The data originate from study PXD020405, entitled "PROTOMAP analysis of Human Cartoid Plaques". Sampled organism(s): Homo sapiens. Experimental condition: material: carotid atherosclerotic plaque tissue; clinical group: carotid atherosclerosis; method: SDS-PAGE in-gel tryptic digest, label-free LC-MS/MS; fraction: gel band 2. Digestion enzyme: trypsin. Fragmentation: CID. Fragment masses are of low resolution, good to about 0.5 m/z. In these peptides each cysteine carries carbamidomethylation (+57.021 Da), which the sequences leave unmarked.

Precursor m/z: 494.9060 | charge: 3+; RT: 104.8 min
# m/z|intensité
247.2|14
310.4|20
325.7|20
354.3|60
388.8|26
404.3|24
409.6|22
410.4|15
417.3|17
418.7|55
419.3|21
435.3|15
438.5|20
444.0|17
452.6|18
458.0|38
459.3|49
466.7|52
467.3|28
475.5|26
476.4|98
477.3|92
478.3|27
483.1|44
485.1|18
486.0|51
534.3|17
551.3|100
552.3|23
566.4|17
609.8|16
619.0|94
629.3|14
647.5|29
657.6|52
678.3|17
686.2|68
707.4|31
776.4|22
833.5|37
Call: FVTWIEGVM[+15.9949]RNN[+0.9840]
Certainty: tentative
Runners-up: FVTWIEGVM[+15.9949]RN[+0.9840]N (tentative)
The doubt is over which residue is modified.
Species: Homo sapiens
Annotation for the leading candidate:
247.2: b2
354.3: y6++
388.8: b6++
404.3: y3
417.3: b7++
418.7: y7++
458.0: b8-H2O++
466.7: b8++
475.5: y8++
534.3: b4 or y4-NH3
551.3: y4
552.3: y4 isotope
619.0: y10++
647.5: b5
707.4: y6
776.4: b6
833.5: b7